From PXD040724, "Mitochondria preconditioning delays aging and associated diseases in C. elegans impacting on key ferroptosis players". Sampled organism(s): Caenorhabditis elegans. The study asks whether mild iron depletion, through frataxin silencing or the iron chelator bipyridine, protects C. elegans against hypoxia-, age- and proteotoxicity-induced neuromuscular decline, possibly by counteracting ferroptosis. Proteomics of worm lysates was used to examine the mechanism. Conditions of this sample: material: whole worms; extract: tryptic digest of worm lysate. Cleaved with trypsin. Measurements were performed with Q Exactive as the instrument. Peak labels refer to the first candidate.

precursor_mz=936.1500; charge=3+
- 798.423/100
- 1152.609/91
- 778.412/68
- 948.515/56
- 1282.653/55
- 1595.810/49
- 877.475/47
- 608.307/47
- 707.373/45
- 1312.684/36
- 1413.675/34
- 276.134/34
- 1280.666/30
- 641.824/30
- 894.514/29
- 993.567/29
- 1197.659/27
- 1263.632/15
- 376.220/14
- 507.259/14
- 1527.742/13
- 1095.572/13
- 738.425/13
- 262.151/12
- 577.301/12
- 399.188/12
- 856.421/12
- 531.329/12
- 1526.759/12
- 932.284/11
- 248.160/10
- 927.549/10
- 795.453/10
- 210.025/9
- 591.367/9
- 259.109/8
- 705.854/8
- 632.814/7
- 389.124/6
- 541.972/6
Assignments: y2 +TK = 248.160, y4 +GA = 376.220, y5 +M = 507.259, y6 +T = 608.307, y7 +V = 707.373, y8 +A = 778.412, y9 +V = 877.475, y10 +A = 948.515, y11 +F = 1095.572, y12 +G = 1152.609, y13 +Q = 1280.666, b6 = 591.367, b7 +F = 738.425, b8 +G = 795.453, b9 +V = 894.514, b12^2 +GSD = 577.301, b13 +E = 1282.653, b13^2 = 641.824, b14 +M = 1413.675, b15 +L = 1526.759, b17^2 +QG = 856.421, y13-17 = 1263.632, b13-18^2 = 632.814, internal-GFA = 276.134
Assignment: VVGVHVFGVGSDEMLQGFAVAVTMGATK (confidence 99%)
Molecular formula: C125H200N32O37S2 | Mass error: +3.1 ppm | Share of listed intensity explained: 67% | Bonds covered: 18 of 27 | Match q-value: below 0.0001 | Stretches of unproven order: V1-V6, G10-D12, G25-A26, T27-K28